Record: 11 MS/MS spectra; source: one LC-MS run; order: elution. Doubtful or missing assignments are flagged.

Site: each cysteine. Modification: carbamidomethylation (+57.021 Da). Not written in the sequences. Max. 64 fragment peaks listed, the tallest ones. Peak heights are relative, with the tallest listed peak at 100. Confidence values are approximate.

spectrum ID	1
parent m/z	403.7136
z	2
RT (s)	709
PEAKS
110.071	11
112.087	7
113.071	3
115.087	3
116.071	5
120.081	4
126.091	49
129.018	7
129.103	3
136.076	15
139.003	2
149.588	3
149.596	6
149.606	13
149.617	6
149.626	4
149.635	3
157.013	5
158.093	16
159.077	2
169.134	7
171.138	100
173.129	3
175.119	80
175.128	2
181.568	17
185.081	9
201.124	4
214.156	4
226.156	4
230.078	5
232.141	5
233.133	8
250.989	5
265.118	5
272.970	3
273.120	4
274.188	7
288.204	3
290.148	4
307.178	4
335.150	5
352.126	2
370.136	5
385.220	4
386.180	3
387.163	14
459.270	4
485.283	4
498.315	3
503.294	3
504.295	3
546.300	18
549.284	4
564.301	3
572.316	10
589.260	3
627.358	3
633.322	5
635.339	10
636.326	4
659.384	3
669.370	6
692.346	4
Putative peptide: unidentified

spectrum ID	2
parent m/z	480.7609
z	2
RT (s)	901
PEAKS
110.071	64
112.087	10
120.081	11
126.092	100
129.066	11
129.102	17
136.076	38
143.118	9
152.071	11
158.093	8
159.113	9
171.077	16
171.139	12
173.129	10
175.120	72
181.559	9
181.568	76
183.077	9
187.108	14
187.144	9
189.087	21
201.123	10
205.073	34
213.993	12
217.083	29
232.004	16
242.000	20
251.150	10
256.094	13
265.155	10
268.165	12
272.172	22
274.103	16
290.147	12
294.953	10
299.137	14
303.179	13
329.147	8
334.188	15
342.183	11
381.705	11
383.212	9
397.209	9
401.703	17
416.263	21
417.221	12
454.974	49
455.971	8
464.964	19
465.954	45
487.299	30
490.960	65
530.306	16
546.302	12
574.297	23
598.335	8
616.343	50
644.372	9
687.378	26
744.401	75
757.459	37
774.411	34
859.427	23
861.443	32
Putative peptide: VSSLNK(ac)DR
How sure: very likely
PTMs: acetylation on K6 | Cleavages seen: 6 of 7 | Order not shown by the fragments: N5-K6
Annotation:
126.092 imm(K(ac)-NH3)
175.120 y1
774.411 y6
861.443 y7
687.378 y5
574.297 y4
187.108 b2
290.147 y2
112.087 imm(R-NH3)
143.118 imm(K(ac))
159.113 a2
158.093 y1-NH3
Another precursor seems to contribute: TDGAEALQR, 2+, precursor 480.74. Ions: b2 217.083, b3 274.103, y2 303.179, y3 416.263, y4 487.299, y5 616.343, y7 744.401, y8 859.427

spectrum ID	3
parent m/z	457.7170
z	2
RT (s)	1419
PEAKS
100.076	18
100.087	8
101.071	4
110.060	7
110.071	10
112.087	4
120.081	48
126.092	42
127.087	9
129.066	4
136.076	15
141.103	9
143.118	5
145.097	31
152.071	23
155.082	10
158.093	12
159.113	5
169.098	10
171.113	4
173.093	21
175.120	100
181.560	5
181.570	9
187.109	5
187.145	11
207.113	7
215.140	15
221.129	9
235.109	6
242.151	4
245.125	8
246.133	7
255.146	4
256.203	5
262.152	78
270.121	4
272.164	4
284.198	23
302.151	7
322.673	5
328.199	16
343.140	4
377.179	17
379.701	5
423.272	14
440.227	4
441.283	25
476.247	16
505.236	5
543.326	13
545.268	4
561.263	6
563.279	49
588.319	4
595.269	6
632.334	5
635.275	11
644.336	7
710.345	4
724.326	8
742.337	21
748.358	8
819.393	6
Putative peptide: unassigned

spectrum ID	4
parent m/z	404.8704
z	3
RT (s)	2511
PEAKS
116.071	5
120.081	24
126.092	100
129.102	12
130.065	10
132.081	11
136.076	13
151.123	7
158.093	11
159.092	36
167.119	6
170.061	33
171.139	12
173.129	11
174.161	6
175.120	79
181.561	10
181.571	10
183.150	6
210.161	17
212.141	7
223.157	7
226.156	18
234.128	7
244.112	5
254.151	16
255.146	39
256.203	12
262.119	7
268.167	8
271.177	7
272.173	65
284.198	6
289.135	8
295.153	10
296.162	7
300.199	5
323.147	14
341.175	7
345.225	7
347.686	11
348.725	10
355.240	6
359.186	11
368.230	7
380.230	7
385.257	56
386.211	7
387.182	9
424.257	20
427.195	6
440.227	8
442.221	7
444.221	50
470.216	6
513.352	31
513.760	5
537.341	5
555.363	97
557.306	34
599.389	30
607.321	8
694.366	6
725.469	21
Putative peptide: WFGGAHIGPDR
How sure: very likely
PTMs: none | Cleavages seen: 6 of 10 | Order not shown by the fragments: G3-A5, G8-D10
Annotation:
175.120 y1
444.221 y4
159.092 imm(W)
557.306 y5
120.081 imm(F)
323.147 internal GGAH
347.686 y6²⁺
158.093 y1-NH3
268.167 internal IGP
440.227 y9²⁺
262.119 internal FGG
694.366 y6
427.195 y4-NH3
513.760 y10²⁺

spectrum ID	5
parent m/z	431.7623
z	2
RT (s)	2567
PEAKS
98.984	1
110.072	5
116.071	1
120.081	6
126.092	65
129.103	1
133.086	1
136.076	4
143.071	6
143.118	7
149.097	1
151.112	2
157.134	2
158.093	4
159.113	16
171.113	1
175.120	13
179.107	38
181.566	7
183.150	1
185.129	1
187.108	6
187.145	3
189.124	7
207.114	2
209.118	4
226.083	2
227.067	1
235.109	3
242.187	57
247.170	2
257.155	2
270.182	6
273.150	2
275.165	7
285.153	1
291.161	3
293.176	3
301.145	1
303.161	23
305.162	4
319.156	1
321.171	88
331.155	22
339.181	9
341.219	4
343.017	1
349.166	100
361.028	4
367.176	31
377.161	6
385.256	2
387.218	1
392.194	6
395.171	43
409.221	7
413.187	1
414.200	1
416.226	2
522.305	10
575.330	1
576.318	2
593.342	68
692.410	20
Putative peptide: K(ac)VAISFR
How sure: very likely
PTMs: acetylation on K1 | Cleavages seen: 5 of 6 | Order not shown by the fragments: S5-F6
Annotation:
593.342 y5
126.092 imm(K(ac)-NH3)
242.187 a2
692.410 y6
175.120 y1
522.305 y4
409.221 y3
143.118 a1
270.182 b2
392.194 y3-NH3
120.081 imm(F)
158.093 y1-NH3
341.219 b3
305.162 y2-NH3
576.318 y5-NH3
575.330 y5-H2O

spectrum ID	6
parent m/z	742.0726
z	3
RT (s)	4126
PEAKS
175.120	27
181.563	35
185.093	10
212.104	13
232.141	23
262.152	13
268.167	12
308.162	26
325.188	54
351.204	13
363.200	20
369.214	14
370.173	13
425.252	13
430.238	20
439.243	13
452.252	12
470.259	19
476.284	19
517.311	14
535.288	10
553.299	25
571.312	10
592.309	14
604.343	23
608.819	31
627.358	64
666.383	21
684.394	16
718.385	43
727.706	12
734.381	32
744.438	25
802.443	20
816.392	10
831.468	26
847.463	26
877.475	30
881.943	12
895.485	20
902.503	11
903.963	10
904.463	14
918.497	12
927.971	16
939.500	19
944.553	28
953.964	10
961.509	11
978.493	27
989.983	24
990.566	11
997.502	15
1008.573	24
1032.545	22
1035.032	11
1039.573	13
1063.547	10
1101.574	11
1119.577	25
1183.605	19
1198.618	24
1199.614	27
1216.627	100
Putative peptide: unknown

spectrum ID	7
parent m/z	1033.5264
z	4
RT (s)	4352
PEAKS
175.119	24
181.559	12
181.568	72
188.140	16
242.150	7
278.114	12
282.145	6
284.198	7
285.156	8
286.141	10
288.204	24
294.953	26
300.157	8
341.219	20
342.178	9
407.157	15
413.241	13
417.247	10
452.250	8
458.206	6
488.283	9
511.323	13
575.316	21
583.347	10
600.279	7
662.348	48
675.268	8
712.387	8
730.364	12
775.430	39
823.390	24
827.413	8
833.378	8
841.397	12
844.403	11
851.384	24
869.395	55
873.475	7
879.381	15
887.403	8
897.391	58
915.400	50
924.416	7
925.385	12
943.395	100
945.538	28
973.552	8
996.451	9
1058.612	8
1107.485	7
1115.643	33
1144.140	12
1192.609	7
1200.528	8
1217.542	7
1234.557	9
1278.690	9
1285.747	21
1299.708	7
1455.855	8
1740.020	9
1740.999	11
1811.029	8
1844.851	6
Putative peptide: not identified

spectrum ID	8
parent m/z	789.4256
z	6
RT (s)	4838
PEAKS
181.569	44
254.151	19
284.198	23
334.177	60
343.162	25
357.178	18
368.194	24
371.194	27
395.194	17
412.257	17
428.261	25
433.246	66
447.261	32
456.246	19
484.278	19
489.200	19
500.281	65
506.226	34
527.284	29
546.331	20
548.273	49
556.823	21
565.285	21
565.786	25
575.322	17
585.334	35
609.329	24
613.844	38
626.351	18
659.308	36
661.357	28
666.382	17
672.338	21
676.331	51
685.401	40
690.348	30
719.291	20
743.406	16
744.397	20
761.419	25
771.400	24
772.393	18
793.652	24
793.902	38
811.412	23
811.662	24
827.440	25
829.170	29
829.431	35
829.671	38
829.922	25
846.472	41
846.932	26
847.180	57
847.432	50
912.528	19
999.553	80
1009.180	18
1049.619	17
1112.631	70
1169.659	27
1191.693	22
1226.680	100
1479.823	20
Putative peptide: unidentified

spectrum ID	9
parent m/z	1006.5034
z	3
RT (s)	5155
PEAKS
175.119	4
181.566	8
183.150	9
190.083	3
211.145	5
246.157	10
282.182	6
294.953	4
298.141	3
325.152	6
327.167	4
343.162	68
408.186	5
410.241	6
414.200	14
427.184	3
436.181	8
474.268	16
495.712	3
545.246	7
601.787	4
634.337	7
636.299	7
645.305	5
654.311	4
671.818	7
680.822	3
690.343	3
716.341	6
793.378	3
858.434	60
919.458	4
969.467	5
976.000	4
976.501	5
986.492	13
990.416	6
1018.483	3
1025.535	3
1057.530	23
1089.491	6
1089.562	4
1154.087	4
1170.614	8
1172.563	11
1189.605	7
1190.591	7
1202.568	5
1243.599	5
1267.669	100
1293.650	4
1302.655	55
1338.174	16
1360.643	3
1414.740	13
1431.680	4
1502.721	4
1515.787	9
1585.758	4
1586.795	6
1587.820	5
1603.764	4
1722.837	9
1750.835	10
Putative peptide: no reliable match

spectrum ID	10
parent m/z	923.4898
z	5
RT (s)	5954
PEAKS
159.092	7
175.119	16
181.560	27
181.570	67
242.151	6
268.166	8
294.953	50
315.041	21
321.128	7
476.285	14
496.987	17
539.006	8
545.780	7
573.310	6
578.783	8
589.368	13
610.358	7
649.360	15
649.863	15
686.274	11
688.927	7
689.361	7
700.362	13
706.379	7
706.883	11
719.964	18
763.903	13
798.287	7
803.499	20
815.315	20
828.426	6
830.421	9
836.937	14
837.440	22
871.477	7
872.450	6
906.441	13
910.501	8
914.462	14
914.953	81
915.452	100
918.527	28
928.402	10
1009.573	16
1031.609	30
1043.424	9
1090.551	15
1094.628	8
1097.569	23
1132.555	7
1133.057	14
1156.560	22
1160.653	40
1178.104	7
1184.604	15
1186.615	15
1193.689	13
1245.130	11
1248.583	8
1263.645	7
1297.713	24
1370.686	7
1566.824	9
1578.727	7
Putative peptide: none found

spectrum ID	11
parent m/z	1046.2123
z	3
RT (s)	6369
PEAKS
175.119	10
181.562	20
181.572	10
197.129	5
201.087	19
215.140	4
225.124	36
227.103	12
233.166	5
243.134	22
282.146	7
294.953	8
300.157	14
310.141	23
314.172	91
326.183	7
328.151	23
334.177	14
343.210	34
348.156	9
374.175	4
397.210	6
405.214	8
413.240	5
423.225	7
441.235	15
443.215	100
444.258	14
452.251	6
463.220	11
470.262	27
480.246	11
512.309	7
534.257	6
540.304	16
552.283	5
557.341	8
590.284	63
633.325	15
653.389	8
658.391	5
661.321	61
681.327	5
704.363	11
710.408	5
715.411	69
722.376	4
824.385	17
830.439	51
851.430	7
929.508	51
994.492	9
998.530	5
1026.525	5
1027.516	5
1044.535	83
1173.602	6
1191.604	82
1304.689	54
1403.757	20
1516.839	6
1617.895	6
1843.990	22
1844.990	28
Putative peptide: none found

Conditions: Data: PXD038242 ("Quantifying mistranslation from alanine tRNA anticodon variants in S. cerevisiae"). The origin of the sample is Saccharomyces cerevisiae. Sample conditions: material: cells; medium: medium lacking leucine and uracil. The protein sample was treated with trypsin for digestion. The mass spectrometer used was Orbitrap Eclipse, with HCD as the fragmentation method.